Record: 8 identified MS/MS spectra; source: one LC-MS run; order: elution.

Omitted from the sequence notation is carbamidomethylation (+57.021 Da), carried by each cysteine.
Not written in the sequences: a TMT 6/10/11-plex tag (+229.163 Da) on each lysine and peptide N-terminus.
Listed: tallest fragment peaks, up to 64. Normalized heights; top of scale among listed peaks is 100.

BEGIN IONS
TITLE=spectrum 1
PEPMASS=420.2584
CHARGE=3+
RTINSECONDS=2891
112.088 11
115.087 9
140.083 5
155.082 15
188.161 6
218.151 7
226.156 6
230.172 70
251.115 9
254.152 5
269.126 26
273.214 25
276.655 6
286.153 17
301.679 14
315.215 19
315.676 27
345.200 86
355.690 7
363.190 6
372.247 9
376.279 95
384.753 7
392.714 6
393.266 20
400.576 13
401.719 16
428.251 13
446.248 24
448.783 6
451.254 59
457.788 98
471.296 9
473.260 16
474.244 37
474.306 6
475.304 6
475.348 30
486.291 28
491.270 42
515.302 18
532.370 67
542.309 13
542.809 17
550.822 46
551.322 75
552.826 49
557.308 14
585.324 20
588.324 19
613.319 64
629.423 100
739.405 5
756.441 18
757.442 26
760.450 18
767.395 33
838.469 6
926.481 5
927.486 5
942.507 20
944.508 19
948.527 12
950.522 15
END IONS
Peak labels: 376.279 y1 | 475.348 y2 | 532.370 y3 | 629.423 y4 | 315.215 y4++ | 393.266 y5++ | 457.788 y6++ | 345.200 b1 | 474.244 b2 | 315.676 b3++ | 392.714 b5++ | 384.753 y5-NH3++ | 448.783 y6-H2O++ | 613.319 b3-NH3 | 355.690 b4-NH3++ | 767.395 b5-NH3 | 446.248 a2 | 155.082 internal PG | 254.152 internal PGV | 286.153 internal ER | 112.088 immonium R-NH3 | 230.172 whole tag
First choice: DERPGVK, 99%
Molecular formula: C49[13C]8H97N13[15N]2O16 | Calculated monoisotopic mass: 1257.7447 Da | Matched intensity: 53% | Protein: Proline--tRNA ligase (proS, B8FR28)

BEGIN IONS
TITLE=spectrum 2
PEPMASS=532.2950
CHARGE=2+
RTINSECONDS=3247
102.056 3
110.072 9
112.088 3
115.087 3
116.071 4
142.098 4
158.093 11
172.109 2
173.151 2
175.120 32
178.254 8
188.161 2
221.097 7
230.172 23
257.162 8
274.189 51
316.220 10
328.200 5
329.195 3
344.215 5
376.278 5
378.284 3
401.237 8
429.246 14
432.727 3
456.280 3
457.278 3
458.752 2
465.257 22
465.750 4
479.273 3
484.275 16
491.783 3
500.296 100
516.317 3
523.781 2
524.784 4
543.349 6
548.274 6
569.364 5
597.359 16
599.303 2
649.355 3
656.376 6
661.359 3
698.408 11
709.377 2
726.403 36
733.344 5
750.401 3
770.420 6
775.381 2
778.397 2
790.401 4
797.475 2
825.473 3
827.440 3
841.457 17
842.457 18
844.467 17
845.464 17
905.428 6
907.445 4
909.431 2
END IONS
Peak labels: 175.120 y1 | 274.189 y2 | 516.317 y4 | 344.215 b1 | 401.237 b2 | 548.274 b3 | 661.359 b4 | 790.401 b5 | 158.093 y1-NH3 | 257.162 y2-NH3 | 656.376 y6-CH4SO | 484.275 b3-CH4SO | 597.359 b4-CH4SO | 726.403 b5-CH4SO | 825.473 b6-CH4SO | 316.220 a1 | 500.296 precursor-CH4SO++ | 523.781 precursor-NH3++ | 102.056 immonium E | 112.088 immonium R-NH3 | 230.172 whole tag
First choice: NGM[Oxidation]LEVR, 99%
Molecular formula: C41[13C]4H79N12[15N]O14S | Calculated monoisotopic mass: 1062.5695 Da | Matched intensity: 58% | Protein: Glucose-6-phosphate isomerase (pgi, B8G1G1)

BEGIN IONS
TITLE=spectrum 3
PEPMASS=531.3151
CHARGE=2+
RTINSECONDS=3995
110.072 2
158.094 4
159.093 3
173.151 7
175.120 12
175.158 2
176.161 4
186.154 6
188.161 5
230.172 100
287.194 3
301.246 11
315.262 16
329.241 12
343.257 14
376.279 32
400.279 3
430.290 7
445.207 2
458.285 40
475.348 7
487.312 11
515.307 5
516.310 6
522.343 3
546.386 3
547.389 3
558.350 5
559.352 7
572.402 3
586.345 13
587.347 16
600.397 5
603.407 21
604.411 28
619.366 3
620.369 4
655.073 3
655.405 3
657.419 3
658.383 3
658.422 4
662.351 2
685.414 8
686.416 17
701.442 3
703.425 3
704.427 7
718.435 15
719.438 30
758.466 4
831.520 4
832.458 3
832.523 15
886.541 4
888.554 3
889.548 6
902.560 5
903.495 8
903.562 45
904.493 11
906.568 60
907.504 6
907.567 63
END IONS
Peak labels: 175.120 y1 | 662.351 y6 | 287.194 b1 | 400.279 b2 | 487.312 b3 | 600.397 b4 | 701.442 b5 | 758.466 b6 | 158.094 y1-NH3 | 445.207 y4-NH3 | 572.402 a4 | 230.172 whole tag
First choice: GLSITGER, 90%
Molecular formula: C42[13C]4H81N12[15N]O15 | Calculated monoisotopic mass: 1060.6080 Da | Matched intensity: 20% | Protein: Abi family protein (Dhaf_4658, B8FXQ4)

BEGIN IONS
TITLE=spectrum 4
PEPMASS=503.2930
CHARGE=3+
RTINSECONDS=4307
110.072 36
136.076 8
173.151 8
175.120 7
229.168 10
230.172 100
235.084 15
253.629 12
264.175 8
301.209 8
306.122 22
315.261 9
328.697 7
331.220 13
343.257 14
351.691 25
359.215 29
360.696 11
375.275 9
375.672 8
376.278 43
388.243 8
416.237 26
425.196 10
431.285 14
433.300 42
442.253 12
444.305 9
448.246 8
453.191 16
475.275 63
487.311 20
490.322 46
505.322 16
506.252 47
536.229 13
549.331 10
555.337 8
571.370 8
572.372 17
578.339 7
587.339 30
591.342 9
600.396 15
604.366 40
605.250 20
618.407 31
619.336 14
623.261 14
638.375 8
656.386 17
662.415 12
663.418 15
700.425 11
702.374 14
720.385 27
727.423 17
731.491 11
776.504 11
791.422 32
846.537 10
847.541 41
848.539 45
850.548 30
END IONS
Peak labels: 376.278 y1 | 433.300 y2 | 490.322 y3 | 604.366 y4 | 359.215 b1 | 506.252 b2 | 619.336 b3 | 720.385 b4 | 791.422 b5 | 587.339 y4-NH3 | 700.425 y5-NH3 | 442.253 b2-CH4SO | 555.337 b3-CH4SO | 656.386 b4-CH4SO | 702.374 b4-H2O | 727.423 b5-CH4SO | 331.220 a1 | 591.342 a3 | 230.172 whole tag
First choice: EM[Oxidation]ITALNGGK, 99%
Molecular formula: C59[13C]8H116N14[15N]2O20S | Calculated monoisotopic mass: 1506.8482 Da | Matched intensity: 43% | Protein: Methyl-accepting chemotaxis sensory transducer (Dhaf_2177, B8FSK0)

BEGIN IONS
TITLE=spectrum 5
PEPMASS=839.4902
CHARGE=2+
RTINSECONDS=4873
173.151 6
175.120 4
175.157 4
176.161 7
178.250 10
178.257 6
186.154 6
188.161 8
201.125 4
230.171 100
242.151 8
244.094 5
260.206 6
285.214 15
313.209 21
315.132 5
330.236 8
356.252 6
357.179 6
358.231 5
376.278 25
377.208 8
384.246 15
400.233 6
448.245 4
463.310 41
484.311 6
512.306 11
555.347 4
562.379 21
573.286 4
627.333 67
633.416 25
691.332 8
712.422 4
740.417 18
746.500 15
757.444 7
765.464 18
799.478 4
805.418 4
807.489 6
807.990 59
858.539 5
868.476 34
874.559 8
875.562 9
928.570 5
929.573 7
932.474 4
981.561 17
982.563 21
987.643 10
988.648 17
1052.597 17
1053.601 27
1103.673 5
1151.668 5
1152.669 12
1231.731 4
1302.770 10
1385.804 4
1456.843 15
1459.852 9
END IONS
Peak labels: 376.278 y1 | 463.310 y2 | 562.379 y3 | 633.416 y4 | 746.500 y5 | 874.559 y6 | 987.643 y7 | 377.208 b1 | 448.245 b2 | 691.332 b4 | 932.474 b6 | 384.246 b2-CH4SO | 512.306 b3-CH4SO | 627.333 b4-CH4SO | 740.417 b5-CH4SO | 868.476 b6-CH4SO | 981.561 b7-CH4SO | 1052.597 b8-CH4SO | 1151.668 b9-CH4SO | 807.489 precursor-CH4SO++ | 230.171 whole tag | 875.562 y6 iso1
First choice: M[Oxidation]AQDLQLAVSK, 99%
Molecular formula: C67[13C]8H130N16[15N]2O22S | Calculated monoisotopic mass: 1676.9537 Da | Matched intensity: 54% | Protein: Methyl-accepting chemotaxis sensory transducer (Dhaf_1610, B8FPD3)

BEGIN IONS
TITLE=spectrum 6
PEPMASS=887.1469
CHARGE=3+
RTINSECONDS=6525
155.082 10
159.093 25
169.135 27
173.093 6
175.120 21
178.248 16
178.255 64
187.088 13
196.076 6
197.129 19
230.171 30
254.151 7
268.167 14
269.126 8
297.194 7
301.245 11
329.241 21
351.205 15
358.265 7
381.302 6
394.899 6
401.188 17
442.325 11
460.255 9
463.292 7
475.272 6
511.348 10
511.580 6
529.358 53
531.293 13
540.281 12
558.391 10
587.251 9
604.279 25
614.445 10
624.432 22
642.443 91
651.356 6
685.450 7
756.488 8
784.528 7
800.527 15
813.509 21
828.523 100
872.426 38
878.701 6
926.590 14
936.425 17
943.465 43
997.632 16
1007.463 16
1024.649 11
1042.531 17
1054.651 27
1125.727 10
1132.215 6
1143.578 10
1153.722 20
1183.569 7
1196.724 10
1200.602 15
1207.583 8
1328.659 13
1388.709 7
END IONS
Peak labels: 175.120 y1 | 460.255 y4 | 531.293 y5 | 936.425 y9 | 1007.463 y10 | 1207.583 y12 | 329.241 b1 | 442.325 b2 | 529.358 b3 | 642.443 b4 | 828.523 b5 | 1024.649 b7 | 1196.724 b9 | 872.426 y9-CH4SO | 943.465 y10-CH4SO | 1042.531 y11-CH4SO | 1143.578 y12-CH4SO | 1200.602 y13-CH4SO | 1328.659 y14-CH4SO | 511.348 b3-H2O | 624.432 b4-H2O | 301.245 a1 | 614.445 a4 | 800.527 a5 | 155.082 internal AT-H2O | 169.135 internal PV-CO | 173.093 internal AT | 197.129 internal PV | 268.167 internal PVA | 159.093 immonium W | 230.171 whole tag
First choice: VISIWPVATAQGTVAGSNM[Oxidation]AGVER, 99%
Molecular formula: C113[13C]4H192N31[15N]O36S | Calculated monoisotopic mass: 2658.4002 Da | Matched intensity: 64% | Protein: FAD-dependent pyridine nucleotide-disulphide oxidoreductase (Dhaf_3154, B8G1C4)

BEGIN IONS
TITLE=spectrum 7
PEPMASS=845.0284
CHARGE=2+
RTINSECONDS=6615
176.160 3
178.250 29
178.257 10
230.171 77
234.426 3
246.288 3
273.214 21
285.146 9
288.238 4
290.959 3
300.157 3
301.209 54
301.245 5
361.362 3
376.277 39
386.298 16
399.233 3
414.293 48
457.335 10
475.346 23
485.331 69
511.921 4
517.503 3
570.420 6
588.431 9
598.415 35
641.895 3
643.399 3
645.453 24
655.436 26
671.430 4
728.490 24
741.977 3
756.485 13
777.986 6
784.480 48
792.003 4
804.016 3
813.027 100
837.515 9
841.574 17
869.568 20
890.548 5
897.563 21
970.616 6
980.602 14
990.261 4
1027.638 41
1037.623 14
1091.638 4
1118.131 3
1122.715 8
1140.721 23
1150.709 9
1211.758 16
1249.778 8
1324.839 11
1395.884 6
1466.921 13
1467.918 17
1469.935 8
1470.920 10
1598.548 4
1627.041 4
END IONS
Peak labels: 376.277 y1 | 475.346 y2 | 588.431 y3 | 645.453 y4 | 1091.638 y8 | 301.209 b1 | 414.293 b2 | 485.331 b3 | 598.415 b4 | 655.436 b5 | 784.480 b6 | 897.563 b7 | 570.420 y3-H2O | 728.490 y5-CH4SO | 841.574 y6-CH4SO | 970.616 y7-CH4SO | 1027.638 y8-CH4SO | 1140.721 y9-CH4SO | 1211.758 y10-CH4SO | 1324.839 y11-CH4SO | 980.602 b8-CH4SO | 1037.623 b9-CH4SO | 1150.709 b10-CH4SO | 1249.778 b11-CH4SO | 273.214 a1 | 386.298 a2 | 457.335 a3 | 756.485 a6 | 869.568 a7 | 813.027 precursor-CH4SO++ | 300.157 internal LGE | 230.171 whole tag
First choice: ALALGEIM[Oxidation]GLVK, 99%
Molecular formula: C71[13C]8H139N15[15N]2O20S | Calculated monoisotopic mass: 1688.0312 Da | Matched intensity: 81% | Protein: Dihydrolipoyl dehydrogenase (Dhaf_4074, B8FT67)

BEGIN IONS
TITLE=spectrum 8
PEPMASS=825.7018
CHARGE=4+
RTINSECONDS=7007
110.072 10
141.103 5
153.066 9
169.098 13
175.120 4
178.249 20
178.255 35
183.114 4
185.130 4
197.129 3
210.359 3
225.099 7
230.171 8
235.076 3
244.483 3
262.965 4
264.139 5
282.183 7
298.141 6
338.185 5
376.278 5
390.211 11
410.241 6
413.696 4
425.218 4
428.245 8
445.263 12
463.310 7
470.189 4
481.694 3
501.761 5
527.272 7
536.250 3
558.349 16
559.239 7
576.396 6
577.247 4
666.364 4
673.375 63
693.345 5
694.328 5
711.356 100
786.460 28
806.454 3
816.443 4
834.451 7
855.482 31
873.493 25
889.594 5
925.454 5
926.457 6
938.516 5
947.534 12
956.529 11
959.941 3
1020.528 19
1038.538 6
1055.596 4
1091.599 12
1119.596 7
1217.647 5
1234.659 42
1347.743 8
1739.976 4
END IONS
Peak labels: 175.120 y1 | 390.211 y4 | 527.272 y5 | 264.139 y5++ | 711.356 y7 | 413.696 y8++ | 925.454 y9 | 1038.538 y10 | 1234.659 y12 | 1347.743 y13 | 445.263 b2 | 558.349 b3 | 673.375 b4 | 786.460 b5 | 873.493 b6 | 1020.528 b7 | 1119.596 b8 | 693.345 y7-H2O | 694.328 y7-NH3 | 834.451 y16-NH3++ | 855.482 b6-H2O | 956.529 b7-CH4SO | 1055.596 b8-CH4SO | 1091.599 a8 | 141.103 internal PA-CO | 169.098 internal PA | 185.130 internal AL | 197.129 internal VP | 225.099 internal SH | 235.076 internal SM[Oxidation] | 282.183 internal PAL | 338.185 internal LSH | 410.241 internal PALQ | 425.218 internal SLSH | 110.072 immonium H | 230.171 whole tag | 926.457 y9 iso1
First choice: NTLDLSM[Oxidation]VPALQSLSHLPVIVDPSHGTGR, 99%
Molecular formula: C141[13C]4H240N39[15N]O45S | Calculated monoisotopic mass: 3298.7547 Da | Matched intensity: 74% | Protein: Phospho-2-dehydro-3-deoxyheptonate aldolase (Dhaf_3394, B8FPI0)

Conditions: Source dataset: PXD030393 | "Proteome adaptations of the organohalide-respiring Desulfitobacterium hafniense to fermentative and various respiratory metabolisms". Organism(s): Desulfitobacterium hafniense DCB-2. Sample details: strain: DCB-2; material: cells; extract: OFF-Gel peptide fraction; fraction: 07. Protease for the digest: trypsin. Measured on Orbitrap Fusion Lumos (HCD).